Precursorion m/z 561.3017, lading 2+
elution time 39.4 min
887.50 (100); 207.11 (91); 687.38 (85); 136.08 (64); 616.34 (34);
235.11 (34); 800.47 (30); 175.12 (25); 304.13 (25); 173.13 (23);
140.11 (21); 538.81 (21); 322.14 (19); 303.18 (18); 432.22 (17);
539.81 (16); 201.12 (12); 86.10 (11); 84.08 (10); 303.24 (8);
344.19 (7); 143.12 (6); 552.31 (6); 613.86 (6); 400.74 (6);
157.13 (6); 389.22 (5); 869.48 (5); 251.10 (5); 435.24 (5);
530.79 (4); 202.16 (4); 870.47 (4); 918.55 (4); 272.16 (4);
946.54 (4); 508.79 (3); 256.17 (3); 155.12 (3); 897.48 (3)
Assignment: AYSLAK(prop)EQR
Match confidence: highly likely
Close rivals: none
Mods: propionylation on K6 | Monoisotopic mass: 1120.5877 Da | Precursor mass error: +1.0 ppm | Bond coverage: 7 of 8 | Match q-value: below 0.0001 | Source protein: E3 ubiquitin-protein ligase CHIP (STUB1, Q9UNE7)
Labelled peaks: {"Imm-L/I": 86.10, "Imm-Y": 136.08, "int SL-CO": 173.13, "y1": 175.12, "int SL": 201.12, "a2": 207.11, "b2": 235.11, "int YS": 251.10, "int AK(prop)": 256.17, "int SLA": 272.16, "y2": 303.18, "b3-H2O": 304.13, "b3": 322.14, "y5++": 344.19, "y6++": 400.74, "y3": 432.22, "y7-H2O++": 435.24, "y4": 616.34, "y5": 687.38, "y6": 800.47, "y7-H2O": 869.48, "y7-NH3": 870.47, "y7": 887.50}

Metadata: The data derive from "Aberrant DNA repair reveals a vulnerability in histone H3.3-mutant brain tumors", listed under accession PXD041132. The sample was sourced from Homo sapiens. Sample conditions: strain: U2OS; material: cells (histone gel bands from total extract). Enzyme: trypsin. How were the spectra acquired? On Q Exactive HF, using HCD.